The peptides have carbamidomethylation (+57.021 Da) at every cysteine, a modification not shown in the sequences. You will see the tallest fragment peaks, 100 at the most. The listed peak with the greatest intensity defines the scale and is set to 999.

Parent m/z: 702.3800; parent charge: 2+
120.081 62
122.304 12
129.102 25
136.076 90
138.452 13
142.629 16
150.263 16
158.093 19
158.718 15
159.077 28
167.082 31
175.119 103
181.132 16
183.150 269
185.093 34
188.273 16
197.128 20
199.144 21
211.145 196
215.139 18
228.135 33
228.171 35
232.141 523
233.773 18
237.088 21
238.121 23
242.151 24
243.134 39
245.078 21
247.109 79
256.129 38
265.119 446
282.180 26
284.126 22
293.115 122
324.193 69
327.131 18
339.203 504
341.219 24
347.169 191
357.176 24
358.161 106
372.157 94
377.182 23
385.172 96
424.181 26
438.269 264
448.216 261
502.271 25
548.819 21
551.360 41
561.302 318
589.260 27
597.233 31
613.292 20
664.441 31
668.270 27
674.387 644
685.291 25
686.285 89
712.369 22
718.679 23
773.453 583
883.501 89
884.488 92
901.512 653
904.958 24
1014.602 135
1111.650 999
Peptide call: EYPLQVLLTN[Deamidated]GR
Confidence in the match: 0.99
Calculated monoisotopic mass: 1402.7456 Da; Explained intensity: 84%; Backbone bonds with an ion: 10 of 11; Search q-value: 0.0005; Organism: Trichoplusia ni; Order taken from the database: E1-Y2
Fragment assignments:
1111.650  y10
901.512  y8
674.387  y6
773.453  y7
232.141  y2
339.203  PLQ internal
265.119  a2
561.302  y5
183.150  PL-CO internal
438.269  PLQV internal
448.216  y4
211.145  PL internal
347.169  y3
1014.602  y9
293.115  b2
175.119  y1
372.157  b3-H2O
884.488  y8-NH3
136.076  Imm-Y
883.501  y8-H2O
551.360  PLQVL internal
228.135  QV internal
664.441  PLQVLL internal
502.271  YPLQ internal
341.219  LQV internal
242.151  LQ internal
712.369  b6-H2O
197.128  LT-H2O internal
158.093  y1-NH3
215.139  LT internal

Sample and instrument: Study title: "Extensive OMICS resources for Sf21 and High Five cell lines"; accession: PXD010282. Organisms in this study: Spodoptera frugiperda and Trichoplusia ni. Sample details: strain: High Five; material: cells; extract: tryptic peptides, high pH reversed-phase prefractionated; method: MaxQuant Andromeda peak list, HCD FTMS. The digesting enzyme was trypsin. Fragment m/z values are singly charged equivalents where a charge could be assigned, and as recorded otherwise.